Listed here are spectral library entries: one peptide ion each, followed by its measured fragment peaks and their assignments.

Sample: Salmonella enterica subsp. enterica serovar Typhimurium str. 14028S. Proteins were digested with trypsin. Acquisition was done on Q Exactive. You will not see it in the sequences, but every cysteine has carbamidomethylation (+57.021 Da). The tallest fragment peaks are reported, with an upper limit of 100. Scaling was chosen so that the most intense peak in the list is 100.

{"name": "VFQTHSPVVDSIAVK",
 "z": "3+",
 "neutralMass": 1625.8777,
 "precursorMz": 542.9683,
 "mz": [120.08, 129.10, 130.09, 133.29, 136.08, 147.11, 157.10, 157.13, 169.13, 176.04, 178.70, 185.13, 187.11, 194.49, 197.13, 201.12, 212.10, 215.10, 219.12, 219.15, 219.35, 225.10, 236.38, 239.11, 246.16, 246.18, 247.14, 272.16, 276.13, 286.14, 300.16, 317.22, 326.14, 328.19, 350.67, 371.23, 385.21, 387.19, 390.20, 399.22, 431.24, 434.74, 437.18, 443.28, 454.20, 486.26, 498.26, 502.28, 517.34, 571.34, 573.31, 576.32, 600.67, 601.27, 617.84, 626.85, 632.36, 650.32, 682.37, 683.36, 686.40, 691.37, 691.86, 700.34, 713.43, 731.43, 764.42, 764.91, 772.46, 785.46, 797.40, 830.50, 896.47, 897.45, 900.49, 927.55, 972.57, 1014.58, 1133.63, 1151.63, 1252.69, 1345.71, 1362.73, 1509.81],
 "RelativeIntensity": [66, 20, 21, 3, 4, 31, 6, 14, 6, 4, 5, 21, 13, 4, 6, 6, 5, 9, 8, 76, 4, 11, 6, 11, 6, 17, 20, 5, 8, 11, 46, 21, 6, 7, 8, 16, 13, 7, 5, 12, 7, 8, 7, 7, 8, 9, 6, 28, 19, 9, 100, 8, 6, 16, 9, 7, 43, 9, 17, 13, 98, 9, 8, 13, 7, 68, 39, 22, 13, 11, 10, 9, 13, 8, 43, 83, 8, 50, 30, 9, 11, 37, 65, 30],
 "ann": ["immonium F", "y1-H2O", "y1-NH3", "", "", "y1", "", "", "internal PV-CO", "", "", "", "internal VD-CO", "", "internal PV", "internal SI", "", "internal VD", "", "a2", "", "internal HS", "", "internal TH", "", "y2", "b2", "internal SIA", "internal FQ", "", "", "y3", "", "", "b6++", "internal SIAV", "", "internal DSIA", "b7-H2O++", "", "", "", "", "", "", "", "b9++", "", "y5", "", "", "y11++", "", "", "y12-H2O++", "y12++", "y6", "", "y13-NH3++", "", "", "", "", "b6", "y7-H2O", "y7", "y14++", "", "", "", "b7", "y8", "b8", "", "", "y9", "", "y10", "y11-H2O", "y11", "y12", "", "y13-H2O", "y14-H2O"]}
Reliability: 0.99